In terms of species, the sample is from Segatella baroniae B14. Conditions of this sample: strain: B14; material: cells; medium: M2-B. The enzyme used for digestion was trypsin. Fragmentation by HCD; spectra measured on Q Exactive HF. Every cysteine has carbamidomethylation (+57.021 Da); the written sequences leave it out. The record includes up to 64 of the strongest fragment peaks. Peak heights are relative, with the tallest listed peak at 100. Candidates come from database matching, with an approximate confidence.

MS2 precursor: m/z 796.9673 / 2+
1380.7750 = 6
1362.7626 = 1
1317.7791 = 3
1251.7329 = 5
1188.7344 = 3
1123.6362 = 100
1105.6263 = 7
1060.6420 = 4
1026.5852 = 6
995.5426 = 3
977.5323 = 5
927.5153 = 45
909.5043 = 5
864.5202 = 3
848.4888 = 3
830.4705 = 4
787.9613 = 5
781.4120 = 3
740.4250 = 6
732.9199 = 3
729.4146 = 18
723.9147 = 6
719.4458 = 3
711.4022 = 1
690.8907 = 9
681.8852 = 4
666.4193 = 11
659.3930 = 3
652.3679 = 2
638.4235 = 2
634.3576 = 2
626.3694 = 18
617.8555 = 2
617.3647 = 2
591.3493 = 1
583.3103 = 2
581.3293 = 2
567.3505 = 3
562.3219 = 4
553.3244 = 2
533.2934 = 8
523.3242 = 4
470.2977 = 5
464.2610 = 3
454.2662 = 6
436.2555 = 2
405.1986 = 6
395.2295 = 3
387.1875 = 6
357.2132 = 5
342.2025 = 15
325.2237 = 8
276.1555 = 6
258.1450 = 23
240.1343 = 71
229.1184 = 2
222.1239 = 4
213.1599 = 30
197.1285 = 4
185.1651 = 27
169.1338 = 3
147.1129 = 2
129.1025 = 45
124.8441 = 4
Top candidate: IVEKPVPTPVKEEK, 99%
Mods: none; Chemical formula: C73H125N17O22; Precursor mass error: +1.0 ppm; Matched intensity: 82%; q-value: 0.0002; Protein's organism: Segatella baroniae; Neutral mass: 1591.920 Da
Fragment matches: 147.11: y1, 276.16: y2, 405.20: y3, 533.29: y4, 729.41: y6, 830.47: y7, 927.52: y8, 464.26: y8++, 1026.59: y9, 1123.64: y10, 562.32: y10++, 1251.73: y11, 626.37: y11++, 1380.78: y12, 690.89: y12++, 740.43: y13++, 213.16: b2, 342.20: b3, 470.30: b4, 567.35: b5, 666.42: b6, 864.52: b8, 1060.64: b10, 1188.73: b11, 1317.78: b12, 659.39: b12++, 723.91: b13++, 129.10: y1-H2O, 258.15: y2-H2O, 387.19: y3-H2O, 711.40: y6-H2O, 909.50: y8-H2O, 1105.63: y10-H2O, 617.36: y11-H2O++, 617.86: y11-NH3++, 1362.76: y12-H2O, 681.89: y12-H2O++, 185.17: a2, 638.42: a6, 787.96: precursor-H2O++, 169.13: int PV-CO, 197.13: int PV, 229.12: int VE, 325.22: int KPV, 357.21: int VEK, 395.23: int PVPT, 454.27: int VEKP, 523.32: int PTPVK, 583.31: int PVKEE, 591.35: int PVPTPV, 652.37: int PTPVKE